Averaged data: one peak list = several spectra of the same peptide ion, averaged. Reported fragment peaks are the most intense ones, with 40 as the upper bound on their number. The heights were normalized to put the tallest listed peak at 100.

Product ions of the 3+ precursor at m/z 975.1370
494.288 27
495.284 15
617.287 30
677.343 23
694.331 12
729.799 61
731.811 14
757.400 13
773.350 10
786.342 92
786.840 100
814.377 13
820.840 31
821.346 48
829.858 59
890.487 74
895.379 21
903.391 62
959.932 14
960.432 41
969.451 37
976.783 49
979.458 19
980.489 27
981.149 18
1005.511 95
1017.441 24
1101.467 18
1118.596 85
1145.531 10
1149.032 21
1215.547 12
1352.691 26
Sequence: KPC(+57.02)PATSAC(+57.02)QQDNLSFIDPEGLTVFK (probable)
Elemental formula: C127H199N33O42S2 | Organism: Zea mays
Matched peaks: [(494.288, "y4"), (495.284, "y4 M+1"), (729.799, "b13++"), (786.342, "b14++"), (786.840, "b14++ M+1"), (821.346, "b15-NH3++"), (829.858, "b15++"), (890.487, "y8"), (903.391, "b16++"), (959.932, "b17++"), (969.451, "prec-NH3+++"), (1005.511, "y9"), (1017.441, "b18++"), (1101.467, "b10"), (1118.596, "y10"), (1215.547, "b22++"), (1352.691, "y12")]

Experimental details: The sample under study is from Zea mays. The experiment used CID for fragmentation.